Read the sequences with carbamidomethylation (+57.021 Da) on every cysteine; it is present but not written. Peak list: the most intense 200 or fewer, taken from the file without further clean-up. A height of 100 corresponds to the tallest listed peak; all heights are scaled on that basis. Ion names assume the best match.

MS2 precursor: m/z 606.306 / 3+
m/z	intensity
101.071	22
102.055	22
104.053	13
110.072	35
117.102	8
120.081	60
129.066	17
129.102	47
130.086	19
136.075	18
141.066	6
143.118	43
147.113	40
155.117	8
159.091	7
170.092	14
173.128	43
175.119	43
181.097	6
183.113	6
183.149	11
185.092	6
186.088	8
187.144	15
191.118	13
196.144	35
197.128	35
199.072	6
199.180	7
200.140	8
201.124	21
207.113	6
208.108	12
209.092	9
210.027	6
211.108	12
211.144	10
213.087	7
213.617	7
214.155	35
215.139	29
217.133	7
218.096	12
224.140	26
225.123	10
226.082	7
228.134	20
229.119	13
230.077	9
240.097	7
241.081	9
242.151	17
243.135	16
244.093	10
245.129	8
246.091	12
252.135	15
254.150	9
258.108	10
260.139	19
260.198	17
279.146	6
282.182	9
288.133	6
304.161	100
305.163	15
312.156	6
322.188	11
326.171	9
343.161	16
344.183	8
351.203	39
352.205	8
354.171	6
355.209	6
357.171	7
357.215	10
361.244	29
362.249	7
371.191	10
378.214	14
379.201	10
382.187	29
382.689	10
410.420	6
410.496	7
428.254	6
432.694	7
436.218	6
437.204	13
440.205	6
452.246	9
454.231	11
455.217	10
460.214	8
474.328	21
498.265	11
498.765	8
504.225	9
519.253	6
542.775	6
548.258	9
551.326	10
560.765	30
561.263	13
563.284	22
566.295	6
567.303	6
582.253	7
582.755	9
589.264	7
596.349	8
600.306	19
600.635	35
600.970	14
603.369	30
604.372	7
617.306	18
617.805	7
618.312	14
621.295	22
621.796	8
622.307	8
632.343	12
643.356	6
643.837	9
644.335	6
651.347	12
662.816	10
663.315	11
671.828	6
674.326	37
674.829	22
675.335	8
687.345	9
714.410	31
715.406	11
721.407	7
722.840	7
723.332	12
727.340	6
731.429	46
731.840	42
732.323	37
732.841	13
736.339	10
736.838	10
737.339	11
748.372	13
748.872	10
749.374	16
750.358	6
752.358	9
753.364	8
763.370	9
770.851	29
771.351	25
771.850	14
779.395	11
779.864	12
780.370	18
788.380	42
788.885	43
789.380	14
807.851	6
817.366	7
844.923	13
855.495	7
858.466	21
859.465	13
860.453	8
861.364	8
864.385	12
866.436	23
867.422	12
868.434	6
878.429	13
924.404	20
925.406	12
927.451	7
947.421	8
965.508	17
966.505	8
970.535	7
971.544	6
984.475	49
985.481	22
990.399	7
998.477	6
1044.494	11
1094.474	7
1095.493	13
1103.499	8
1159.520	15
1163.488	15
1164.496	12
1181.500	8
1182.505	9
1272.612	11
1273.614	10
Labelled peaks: 101.071 = a(1), 102.055 = immonium E, 175.119 = y(1), 214.155 = a(2), 224.140 = b(2)-H2O, 225.123 = b(2)-NH3, 242.151 = b(2), 279.146 = y(4)-H2O(2+), 304.161 = y(2), 305.163 = y(2) M+1, 343.161 = internal IDN, 382.187 = y(6)(2+), 382.689 = y(6)(2+) M+1, 452.246 = b(4)-H2O, 460.214 = internal DTSR, 504.225 = y(8)(2+), 560.765 = y(9)(2+), 561.263 = y(9)(2+) M+1, 566.295 = b(5)-H2O, 600.306 = p-H2O(3+), 600.635 = p-NH3(3+), 600.970 = p-NH3(3+) M+1, 617.306 = y(10)(2+), 617.805 = y(10)(2+) M+1, 674.326 = y(11)(2+), 674.829 = y(11)(2+) M+1, 675.335 = y(11)(2+) M+2, 722.840 = y(12)-H2O(2+), 723.332 = y(12)-NH3(2+), 731.840 = y(12)(2+), 748.372 = b(13)-H2O(2+), 748.872 = b(13)-H2O(2+) M+1, 749.374 = b(13)-H2O(2+) M+2, 763.370 = y(6), 779.864 = y(13)-NH3(2+), 780.370 = y(13)-NH3(2+) M+1, 788.380 = y(13)(2+), 788.885 = y(13)(2+) M+1, 789.380 = y(13)(2+) M+2, 844.923 = y(14)(2+), 861.364 = y(7)-NH3, 990.399 = y(8)-NH3, 1103.499 = y(9)-NH3
Candidates, best first:
1) QLIDNILEDTSRDER 99%
Modified residues: none; Molecular formula: C74H125N23O30; Calculated mass: 1815.8963 Da; Matched intensity: 29%; Bond coverage: 10 of 14; Precursor neutral mass: 1815.896 Da; Order not shown by the fragments: E8-D9, T10-D13

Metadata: Sample organism: Dreissena rostriformis bugensis. Cleaved with trypsin. Instrument of acquisition: Q Exactive HF-X.